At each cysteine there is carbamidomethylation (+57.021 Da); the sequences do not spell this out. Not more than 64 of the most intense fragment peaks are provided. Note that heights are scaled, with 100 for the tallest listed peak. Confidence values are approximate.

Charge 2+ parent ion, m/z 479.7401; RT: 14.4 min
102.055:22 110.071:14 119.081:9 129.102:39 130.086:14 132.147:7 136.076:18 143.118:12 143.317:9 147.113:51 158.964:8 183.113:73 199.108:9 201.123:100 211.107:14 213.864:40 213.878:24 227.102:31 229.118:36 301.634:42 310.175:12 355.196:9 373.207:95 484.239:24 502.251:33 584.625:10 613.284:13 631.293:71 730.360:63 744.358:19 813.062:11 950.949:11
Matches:
  EVVEEPEK: 0.98
Calculated mass: 957.4655 Da | Share of listed intensity explained: 67% | Bonds covered: 5 of 7 | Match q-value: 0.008 | Measured neutral mass: 957.466 Da | Residues the ladder does not order: E1-V2, P6-E7
Fragment assignments: 102.055 is a1 | 129.102 is y1-H2O | 130.086 is y1-NH3 | 147.113 is y1 | 199.108 is internal EP-CO | 201.123 is a2 | 211.107 is b2-H2O | 227.102 is internal EP | 229.118 is b2 | 310.175 is b3-H2O | 355.196 is y3-H2O | 373.207 is y3 | 484.239 is y4-H2O | 502.251 is y4 | 613.284 is y5-H2O | 631.293 is y5 | 730.360 is y6

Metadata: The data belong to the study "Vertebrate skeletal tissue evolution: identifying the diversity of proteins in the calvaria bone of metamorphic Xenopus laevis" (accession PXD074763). Sample species: Xenopus laevis. Stage NF60 calvaria cleaned with collagenase/trypsin and dried, chondroitinase-treated, then extracted sequentially with 4 M guanidine (E1) and 0.5 M EDTA (E2). SP3 cleanup and trypsin digestion, reversed-phase nanoLC on UltiMate 3000 with Q Exactive HF-X, HCD. Sample conditions: material: calvaria bone (frontoparietal); time: stage NF60 (metamorphic tadpole). Protein digestion was performed with trypsin. Setup: Q Exactive HF-X, HCD.